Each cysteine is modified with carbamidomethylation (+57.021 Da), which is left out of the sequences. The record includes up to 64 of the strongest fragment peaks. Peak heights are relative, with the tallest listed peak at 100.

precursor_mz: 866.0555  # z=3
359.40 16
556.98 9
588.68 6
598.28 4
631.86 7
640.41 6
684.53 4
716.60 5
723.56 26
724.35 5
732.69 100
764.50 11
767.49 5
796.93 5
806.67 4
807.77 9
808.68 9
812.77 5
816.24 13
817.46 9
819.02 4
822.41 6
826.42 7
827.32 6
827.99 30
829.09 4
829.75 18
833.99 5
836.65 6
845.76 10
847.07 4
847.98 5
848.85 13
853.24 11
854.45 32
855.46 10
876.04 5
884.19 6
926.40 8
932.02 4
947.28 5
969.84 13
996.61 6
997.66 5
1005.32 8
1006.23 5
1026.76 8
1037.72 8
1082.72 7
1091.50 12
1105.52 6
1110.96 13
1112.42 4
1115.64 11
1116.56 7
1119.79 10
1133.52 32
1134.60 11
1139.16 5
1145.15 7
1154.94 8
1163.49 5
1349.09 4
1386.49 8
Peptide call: TNSIENSGSDQPSS[Phospho]PSVLQTQSPR
Confidence in the match: medium
Not ruled out: TNSIENSGSDQPS[Phospho]SPSVLQTQSPR [very low]; TNSIENSGSDQPSSPS[Phospho]VLQTQSPR [very low]
The doubt is over which residue is modified.
Fragment ions under the best match: 732.69 y13++, 1133.52 b11, 723.56 y13-H2O++, 829.75 y7, 359.40 y3, 969.84 y18++, 848.85 y16-H3PO4++, 1134.60 b11 M+1, 1115.64 b11-H2O, 1119.79 b21++, 556.98 y10++, 1026.76 y19++, 640.41 y11++, 716.60 y6, 932.02 b18-H2O++

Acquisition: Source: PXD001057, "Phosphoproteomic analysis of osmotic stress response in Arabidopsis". Sampled organism(s): Arabidopsis thaliana. Experimental condition: strain: Columbia-0; genotype: wild type; time: 10 d growth, 5 min treatment; medium: modified Murashige and Skoog liquid medium with 1% sucrose; extract: soluble fraction, phosphopeptides enriched by TiO2; fraction: SCX fraction 5. MS instrument: LTQ Orbitrap. Low-resolution MS/MS; allow 0.5 m/z on fragment masses.